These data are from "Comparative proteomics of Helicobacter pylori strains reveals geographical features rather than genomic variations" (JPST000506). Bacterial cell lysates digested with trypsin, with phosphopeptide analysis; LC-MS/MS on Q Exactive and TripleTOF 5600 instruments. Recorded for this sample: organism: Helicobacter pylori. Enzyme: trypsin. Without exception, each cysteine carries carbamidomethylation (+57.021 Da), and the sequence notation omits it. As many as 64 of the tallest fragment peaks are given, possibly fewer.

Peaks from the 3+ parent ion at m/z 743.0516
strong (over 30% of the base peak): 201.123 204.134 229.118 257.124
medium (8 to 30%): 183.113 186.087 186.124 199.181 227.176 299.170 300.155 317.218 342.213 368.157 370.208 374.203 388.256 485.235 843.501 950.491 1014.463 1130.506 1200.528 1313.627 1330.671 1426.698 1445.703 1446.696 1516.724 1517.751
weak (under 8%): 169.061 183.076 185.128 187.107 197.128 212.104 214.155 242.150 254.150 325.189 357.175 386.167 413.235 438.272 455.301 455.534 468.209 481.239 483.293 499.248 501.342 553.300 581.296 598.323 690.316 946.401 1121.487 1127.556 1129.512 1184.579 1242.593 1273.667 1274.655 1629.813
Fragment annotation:
- b2, 229.118
- a2, 201.123
- y2, 204.134
- internal AGQ, 257.124
- internal GQ, 186.087
- y13, 1330.671
- internal AGQI, 370.208
- y3, 317.218
- b3, 300.155
- y15, 1516.724
- y13-17, 1313.627
- b5, 485.235
- y4, 388.256
- internal GQI, 299.170
- y14 isotope, 1446.696
- internal II-28, 199.181
- y2-18, 186.124
- internal II, 227.176
- y14, 1445.703
- y8, 843.501
- y5, 501.342
- internal QI-28, 214.155
- internal EAGQ, 386.167
- y16, 1629.813
- y12, 1273.667
- b4, 357.175
- internal IA, 185.128
- y2-17, 187.107
- internal QI, 242.150
- b5-17, 468.209
- b6-17, 581.296
- b6, 598.323
Peptide candidates:
- VEAGQIIADGPSMDRGELALGK: 99%
Modifications: none | Formula: C94H159N27O33S | Theoretical neutral mass: 2226.1314 Da | Cleavages seen: 14 of 21 | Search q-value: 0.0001 | Protein: Bifunctional DNA-directed RNA polymerase subunit beta-beta' (rpoBC, Q9ZK23) | Protein's organism: Helicobacter pylori | Residues the ladder does not order: V1-E2, P11-D14, R15-E17, G21-K22